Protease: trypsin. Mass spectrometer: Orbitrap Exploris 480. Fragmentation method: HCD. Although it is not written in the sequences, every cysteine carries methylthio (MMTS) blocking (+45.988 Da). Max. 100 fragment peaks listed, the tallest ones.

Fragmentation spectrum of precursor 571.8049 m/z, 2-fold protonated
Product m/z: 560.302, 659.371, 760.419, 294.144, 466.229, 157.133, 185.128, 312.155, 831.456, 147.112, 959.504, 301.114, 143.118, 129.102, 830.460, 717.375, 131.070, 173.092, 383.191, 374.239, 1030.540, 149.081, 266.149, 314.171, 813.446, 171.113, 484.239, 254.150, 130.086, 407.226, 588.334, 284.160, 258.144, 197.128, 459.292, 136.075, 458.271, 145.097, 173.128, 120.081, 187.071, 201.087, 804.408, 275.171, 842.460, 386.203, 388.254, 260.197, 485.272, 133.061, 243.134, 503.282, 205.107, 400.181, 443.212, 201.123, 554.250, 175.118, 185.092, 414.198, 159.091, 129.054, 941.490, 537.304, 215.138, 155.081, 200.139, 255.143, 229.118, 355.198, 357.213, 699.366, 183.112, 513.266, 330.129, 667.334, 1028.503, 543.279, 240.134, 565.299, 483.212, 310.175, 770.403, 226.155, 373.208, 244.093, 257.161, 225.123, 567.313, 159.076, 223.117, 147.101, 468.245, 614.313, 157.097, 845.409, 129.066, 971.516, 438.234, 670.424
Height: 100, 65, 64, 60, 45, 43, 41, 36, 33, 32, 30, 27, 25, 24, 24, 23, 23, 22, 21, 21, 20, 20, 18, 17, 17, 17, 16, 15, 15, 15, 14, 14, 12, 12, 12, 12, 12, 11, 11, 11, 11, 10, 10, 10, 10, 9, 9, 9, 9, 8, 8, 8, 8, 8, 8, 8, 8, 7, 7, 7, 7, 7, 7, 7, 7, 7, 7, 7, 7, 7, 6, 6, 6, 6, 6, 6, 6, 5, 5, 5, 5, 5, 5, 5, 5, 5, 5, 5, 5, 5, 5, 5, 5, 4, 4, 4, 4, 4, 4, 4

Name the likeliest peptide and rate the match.
[Gln->pyro-Glu]-QTVATVGENIK
Assignment confidence: confident, 99%

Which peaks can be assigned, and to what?
560.302 y5, 659.371 y6, 760.419 y7, 294.144 b3-18, 466.229 b5-18, 312.155 b3, 831.456 y8, 147.112 y1, 301.114 internal GEN, 143.118 internal VA-28, 129.102 y1-18, 173.092 internal AT, 383.191 b4, 374.239 y3, 813.446 y8-18, 171.113 internal VA, 484.239 b5, 130.086 y1-17, 407.226 y8-18^2, 284.160 a3, 258.144 internal TVG, 145.097 internal AT-28, 173.128 internal TV-28, 187.071 internal GE, 260.197 y2, 485.272 y4-18, 503.282 y4, 400.181 internal VGEN, 201.123 internal TV, 185.092 a2, 414.198 internal GENI, 155.081 internal AT-18, 355.198 a4, 357.213 y3-17, 183.112 internal TV-18, 543.279 y5-17, 240.134 internal TVG-18, 565.299 b6-18, 373.208 internal TVAT, 244.093 internal EN, 159.076 internal GE-28, 157.097 internal VG
Probably co-isolated: LAELEEALQK (2+, m/z 572.31): 185.128 b2, 275.171 y2, 314.171 b3, 388.254 y3, 459.292 y4, 588.334 y5, 717.375 y6, 830.460 y7, 959.504 y8, 1030.540 y9